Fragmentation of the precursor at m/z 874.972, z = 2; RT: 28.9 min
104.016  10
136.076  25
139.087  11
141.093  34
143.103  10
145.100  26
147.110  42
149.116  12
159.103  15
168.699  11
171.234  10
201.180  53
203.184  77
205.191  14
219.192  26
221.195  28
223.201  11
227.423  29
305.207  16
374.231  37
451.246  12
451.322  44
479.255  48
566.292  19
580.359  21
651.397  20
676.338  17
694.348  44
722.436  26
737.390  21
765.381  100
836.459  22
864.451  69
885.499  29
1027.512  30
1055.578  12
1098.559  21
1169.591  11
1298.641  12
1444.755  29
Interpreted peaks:
m/z 765.381: b4
m/z 864.451: b5
m/z 479.255: b1
m/z 451.322: y1
m/z 694.348: b3
m/z 1027.512: b6
m/z 885.499: y5
m/z 722.436: y4
m/z 136.076: immonium Y
m/z 836.459: a5
m/z 580.359: y2
m/z 1098.559: b7
m/z 737.390: a4
m/z 651.397: y3
m/z 566.292: b2
m/z 676.338: b3-H2O
m/z 1298.641: b9
m/z 1169.591: b8
Sequence: (+304.21)-C(+71.04)SQAVYAAEK(+304.21) (prob. 90%)
Intensity explained: 52%

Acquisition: Organism: Capra hircus. Experimental condition: strain: Anhui white goat; material: ovary; itraq mix: prepubertal and pubertal ovaries. The proteins had been digested by trypsin. MS instrument: Q Exactive HF.